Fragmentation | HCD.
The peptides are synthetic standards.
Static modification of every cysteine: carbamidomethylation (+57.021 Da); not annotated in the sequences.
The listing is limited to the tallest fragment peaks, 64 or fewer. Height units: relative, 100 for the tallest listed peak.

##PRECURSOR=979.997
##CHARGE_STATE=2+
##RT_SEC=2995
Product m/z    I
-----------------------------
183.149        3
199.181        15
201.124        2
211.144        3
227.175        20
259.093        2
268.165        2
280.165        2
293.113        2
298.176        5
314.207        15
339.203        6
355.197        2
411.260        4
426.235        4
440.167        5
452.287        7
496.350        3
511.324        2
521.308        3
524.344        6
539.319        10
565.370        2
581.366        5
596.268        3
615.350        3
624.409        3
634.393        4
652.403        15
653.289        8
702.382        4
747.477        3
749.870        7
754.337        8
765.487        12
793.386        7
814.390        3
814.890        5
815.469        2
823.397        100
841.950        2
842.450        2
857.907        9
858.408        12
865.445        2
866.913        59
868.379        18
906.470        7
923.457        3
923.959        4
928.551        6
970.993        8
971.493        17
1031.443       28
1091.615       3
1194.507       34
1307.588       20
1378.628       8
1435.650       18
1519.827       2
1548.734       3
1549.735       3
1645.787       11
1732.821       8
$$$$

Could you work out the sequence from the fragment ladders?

For the precursor at m/z 979.997 in charge state 2+, the neutral mass is 1957.979 Da.

Reading from the C-terminal end, the y series starts at water plus a proton (19.018):
y? 440.167: +421.149 = an unresolved gap
y? 596.268: +156.101 = R
y? 653.289: +57.021 = G
y? 754.337: +101.048 = T
y? 868.379: +114.042 = N
y? 1031.443: +163.064 = Y
y? 1194.507: +163.064 = Y
y? 1307.588: +113.081 = L/I
y? 1378.628: +71.040 = A
y? 1435.650: +57.022 = G
y? 1548.734: +113.084 = L/I
y? 1645.787: +97.053 = P
y? 1732.821: +87.034 = S
Between the last y ion and the whole peptide (MH+): 226.17 = a mass that would fit L/I + L/I

Starting from a proton (1.007), the b series reads from the N-terminus:
b2 227.175: +226.168 = a mass that would fit L/I + L/I
b3 314.207: +87.032 = S
b4 411.260: +97.053 = P
b5 524.344: +113.084 = L/I
b6 581.366: +57.022 = G
b7 652.403: +71.037 = A
b8 765.487: +113.084 = L/I
b9 928.551: +163.064 = Y
b10 1091.615: +163.064 = Y
b? 1519.827: +428.212 = an unresolved gap
Step from the last b ion to MH+ less water: 421.15 = an unresolved gap

These steps get as far as <226.168>SPLGALYYNTGR<421.149>, leaving the gaps open. Each L may be isoleucine.

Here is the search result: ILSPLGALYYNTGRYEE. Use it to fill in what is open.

Gap 226.168 -> IL (226.168)
Gap 421.149 -> YEE (421.149)
Peptide mass: 1957.979 Da (calculated).

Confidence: near certain, 99%
Annotated peaks:
183.149	int(PL-CO)
199.181	a2
201.124	int(LS)
211.144	int(PL)
227.175	b2
259.093	y2-H2O
268.165	int(PLG)
280.165	int(LSP-H2O)
293.113	int(YE)
298.176	int(LSP)
314.207	b3
339.203	int(PLGA)
355.197	int(SPLG)
411.260	b4
440.167	y3
452.287	int(PLGAL)
496.350	a5
524.344	b5
581.366	b6
596.268	y4
615.350	int(PLGALY)
624.409	a7
634.393	b7-H2O
652.403	b7
653.289	y5
747.477	b8-H2O
754.337	y6
765.487	b8
814.390	y14-H2O²⁺
814.890	y14-NH3²⁺
823.397	y14²⁺
841.950	b15²⁺
842.450	b15²⁺ 13C
857.907	y15-H2O²⁺
858.408	y15-NH3²⁺
866.913	y15²⁺
868.379	y7
906.470	b16²⁺
923.457	y16²⁺
923.959	y16²⁺ 13C
928.551	b9
970.993	prec-H2O²⁺
971.493	prec-H2O²⁺ 13C
1031.443	y8
1091.615	b10
1194.507	y9
1307.588	y10
1378.628	y11
1435.650	y12
1519.827	b14
1548.734	y13
1549.735	y13 13C
1645.787	y14
1732.821	y15